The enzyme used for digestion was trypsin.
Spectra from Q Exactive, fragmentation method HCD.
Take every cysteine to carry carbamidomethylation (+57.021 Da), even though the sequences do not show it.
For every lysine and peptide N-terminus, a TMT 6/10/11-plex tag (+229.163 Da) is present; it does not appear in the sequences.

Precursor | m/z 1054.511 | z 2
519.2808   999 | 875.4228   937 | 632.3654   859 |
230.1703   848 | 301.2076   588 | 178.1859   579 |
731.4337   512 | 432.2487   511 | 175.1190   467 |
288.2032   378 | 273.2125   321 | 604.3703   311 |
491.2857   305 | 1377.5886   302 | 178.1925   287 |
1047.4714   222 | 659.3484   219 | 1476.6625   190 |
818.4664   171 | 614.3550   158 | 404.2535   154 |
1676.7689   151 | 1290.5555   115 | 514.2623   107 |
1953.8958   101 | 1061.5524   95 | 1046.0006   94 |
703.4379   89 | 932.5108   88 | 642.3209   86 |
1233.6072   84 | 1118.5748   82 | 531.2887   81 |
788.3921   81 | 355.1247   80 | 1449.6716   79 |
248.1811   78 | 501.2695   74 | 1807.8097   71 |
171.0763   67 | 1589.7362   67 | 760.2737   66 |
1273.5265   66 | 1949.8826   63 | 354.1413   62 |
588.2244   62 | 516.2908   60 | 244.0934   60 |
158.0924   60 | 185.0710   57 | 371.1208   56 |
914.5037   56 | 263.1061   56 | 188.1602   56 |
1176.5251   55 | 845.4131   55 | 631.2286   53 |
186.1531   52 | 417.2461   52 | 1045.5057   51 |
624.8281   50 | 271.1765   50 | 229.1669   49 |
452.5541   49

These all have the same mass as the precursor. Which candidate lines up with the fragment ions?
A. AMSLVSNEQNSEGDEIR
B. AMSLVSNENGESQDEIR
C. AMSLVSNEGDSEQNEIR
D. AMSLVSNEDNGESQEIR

It is C, AMSLVSNEGDSEQNEIR. Looking at matched b and y ions, we get 19 for A, 19 for B, 26 for C and 19 for D.

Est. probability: 99%
Fragment ions:
b3	519.2808
y7	875.4228
b4	632.3654
cleaved tag	230.1703
b1	301.2076
b5	731.4337
b2	432.2487
y1	175.1190
y2	288.2032
a1	273.2125
a4	604.3703
a3	491.2857
y12	1377.5886
y9	1047.4714
y5	659.3484
y13	1476.6625
b6	818.4664
b4-H2O	614.3550
a2	404.2535
y15	1676.7689
y11	1290.5555
y4-NH3	514.2623
b8	1061.5524
precursor-NH3++	1046.0006
a5	703.4379
b7	932.5108
y5-NH3	642.3209
b10	1233.6072
b9	1118.5748
y4	531.2887
y6	788.3921
b12	1449.6716
b3-H2O	501.2695
y16	1807.8097
y14	1589.7362
y11-NH3	1273.5265
int(NE)	244.0934
y1-NH3	158.0924
b7-H2O	914.5037
y10	1176.5251
y3	417.2461
precursor-H2O++	1045.5057
y2-NH3	271.1765